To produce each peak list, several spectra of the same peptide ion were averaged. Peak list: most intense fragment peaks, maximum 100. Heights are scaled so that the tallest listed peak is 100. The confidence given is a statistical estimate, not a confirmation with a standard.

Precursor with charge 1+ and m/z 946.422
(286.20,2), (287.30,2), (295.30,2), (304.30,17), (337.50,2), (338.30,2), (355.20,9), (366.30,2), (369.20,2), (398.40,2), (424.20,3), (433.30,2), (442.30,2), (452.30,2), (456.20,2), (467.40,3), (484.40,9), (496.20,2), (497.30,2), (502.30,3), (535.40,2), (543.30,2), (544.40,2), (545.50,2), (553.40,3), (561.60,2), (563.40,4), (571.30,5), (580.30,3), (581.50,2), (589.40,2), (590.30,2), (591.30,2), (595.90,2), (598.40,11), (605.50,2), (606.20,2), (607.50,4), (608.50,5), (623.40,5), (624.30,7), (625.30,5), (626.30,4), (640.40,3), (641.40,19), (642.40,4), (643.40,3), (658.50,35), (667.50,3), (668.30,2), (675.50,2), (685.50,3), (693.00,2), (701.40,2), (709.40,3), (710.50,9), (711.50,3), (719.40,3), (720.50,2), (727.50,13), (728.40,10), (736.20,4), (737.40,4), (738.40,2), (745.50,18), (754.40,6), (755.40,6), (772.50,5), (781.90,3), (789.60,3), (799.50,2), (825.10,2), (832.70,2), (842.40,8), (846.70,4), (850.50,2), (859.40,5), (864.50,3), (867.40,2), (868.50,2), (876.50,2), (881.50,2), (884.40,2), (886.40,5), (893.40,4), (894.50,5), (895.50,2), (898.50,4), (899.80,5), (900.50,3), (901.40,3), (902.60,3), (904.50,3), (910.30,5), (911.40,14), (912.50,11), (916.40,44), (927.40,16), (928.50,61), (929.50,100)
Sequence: SNSPQEER
Match probability: 99%
Elemental formula: C36H59N13O17
Matched intensity: 43%
Protein: UPF0339 protein YegP (yegP, P76402)
Taxon: Escherichia coli
Annotated peaks:
929.50,precursor-NH3+
928.50,precursor-H2O+
658.50,y5+
641.40,y5-NH3+
745.50,y6+
304.30,y2+
727.50,y6-H2O+
842.40,y7-NH3+
642.40,y5-NH3+ 13C

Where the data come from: The biological source of the sample is Escherichia coli. Ions fragmented via CID. Fragments were measured at unit resolution, so match them within 0.5 m/z.